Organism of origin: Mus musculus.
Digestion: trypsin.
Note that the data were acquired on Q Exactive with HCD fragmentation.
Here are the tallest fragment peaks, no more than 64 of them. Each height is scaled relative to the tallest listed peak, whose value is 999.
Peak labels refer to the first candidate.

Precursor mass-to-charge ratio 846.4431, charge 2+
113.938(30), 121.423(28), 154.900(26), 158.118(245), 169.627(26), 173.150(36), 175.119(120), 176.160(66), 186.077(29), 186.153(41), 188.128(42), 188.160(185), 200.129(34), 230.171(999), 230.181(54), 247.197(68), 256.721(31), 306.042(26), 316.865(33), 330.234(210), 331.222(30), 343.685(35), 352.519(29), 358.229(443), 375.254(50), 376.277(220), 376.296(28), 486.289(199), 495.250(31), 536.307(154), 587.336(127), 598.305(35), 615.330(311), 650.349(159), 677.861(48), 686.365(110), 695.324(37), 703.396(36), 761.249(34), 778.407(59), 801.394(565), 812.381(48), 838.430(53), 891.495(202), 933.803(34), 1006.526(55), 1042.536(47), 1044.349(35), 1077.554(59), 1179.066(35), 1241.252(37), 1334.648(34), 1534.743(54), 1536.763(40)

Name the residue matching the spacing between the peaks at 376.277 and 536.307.
Taking the difference yields 160.030, in agreement with cysteine (C) with carbamidomethylation, residue mass 160.031.

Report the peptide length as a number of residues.
Peptide length = 10 residues.

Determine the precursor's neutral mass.
1690.872 Da, i.e. (m/z − 1.00728) × 2.

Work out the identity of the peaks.
y1 (376.277) | y2 (536.307) | y3 (650.349) | y4 (778.407) | y5 (891.495) | y6 (1006.526) | y7 (1077.554) | y9 (1334.648) | b1 (358.229) | b2 (486.289) | b3 (615.330) | b4 (686.365) | b5 (801.394) | b7 (1042.536) | y6-NH3 2+ (495.250) | b3-NH3 (598.305) | a1 (330.234) | a3 (587.336) | tag ion (230.171)

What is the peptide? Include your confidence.
(tmt)-QQEADIQNC(cam)K(tmt) (confidence 99%)

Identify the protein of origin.
Golgb1 protein (Golgb1, B2RWW2), residues 2332 to 2341.